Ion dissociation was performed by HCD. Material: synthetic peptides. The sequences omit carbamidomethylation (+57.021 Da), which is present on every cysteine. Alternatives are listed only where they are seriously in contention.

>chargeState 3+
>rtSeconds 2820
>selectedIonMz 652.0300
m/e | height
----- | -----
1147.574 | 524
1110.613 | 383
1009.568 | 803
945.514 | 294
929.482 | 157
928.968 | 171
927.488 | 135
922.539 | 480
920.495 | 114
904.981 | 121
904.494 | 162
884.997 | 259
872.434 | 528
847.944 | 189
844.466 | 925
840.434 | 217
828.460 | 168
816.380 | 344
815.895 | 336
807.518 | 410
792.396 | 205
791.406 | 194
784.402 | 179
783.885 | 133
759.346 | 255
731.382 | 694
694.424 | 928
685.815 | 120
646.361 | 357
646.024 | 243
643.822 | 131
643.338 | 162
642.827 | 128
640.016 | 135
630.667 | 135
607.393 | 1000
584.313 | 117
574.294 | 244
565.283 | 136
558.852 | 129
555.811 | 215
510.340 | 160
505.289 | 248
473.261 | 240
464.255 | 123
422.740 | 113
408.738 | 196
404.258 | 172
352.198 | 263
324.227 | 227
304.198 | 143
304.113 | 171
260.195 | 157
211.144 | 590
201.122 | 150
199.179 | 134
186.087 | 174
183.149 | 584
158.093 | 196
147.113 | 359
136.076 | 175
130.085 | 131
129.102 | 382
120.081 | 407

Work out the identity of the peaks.
120.081 is immonium F; 129.102 is y1-H2O; 130.085 is y1-NH3; 147.113 is y1; 158.093 is a2; 186.087 is b2; 201.122 is internal-LS; 260.195 is y2; 304.113 is internal-TSD; 304.198 is y5++; 404.258 is y7++; 422.740 is b7++; 464.255 is b8-H2O++; 473.261 is b8++; 505.289 is y9++; 510.340 is y4; 555.811 is y10++; 565.283 is b10-H2O++; 574.294 is b10++; 584.313 is b5; 607.393 is y5; 646.024 is precursor-H2O+++; 646.361 is precursor-NH3+++; 694.424 is y6; 731.382 is b6; 791.406 is b14++; 807.518 is y7; 828.460 is y14++; 844.466 is b7; 847.944 is b15++; 884.997 is y15++; 904.494 is b16++; 922.539 is y8; 945.514 is b8; 1009.568 is y9; 1110.613 is y10; 1147.574 is b10

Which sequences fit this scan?
NALREFLTSDLSPHLLK 99%

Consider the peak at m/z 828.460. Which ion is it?
m/z 828.460 represents y14++, namely the last 14 residues (REFLTSDLSPHLLK), charge 2+.

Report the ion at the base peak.
The ion observed at m/z 607.393 is y5. It represents the last 5 residues (PHLLK), charge 1+.

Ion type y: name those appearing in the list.
y1, y2, y4, y5, y6, y7, y8, y9, y10, y14 and y15.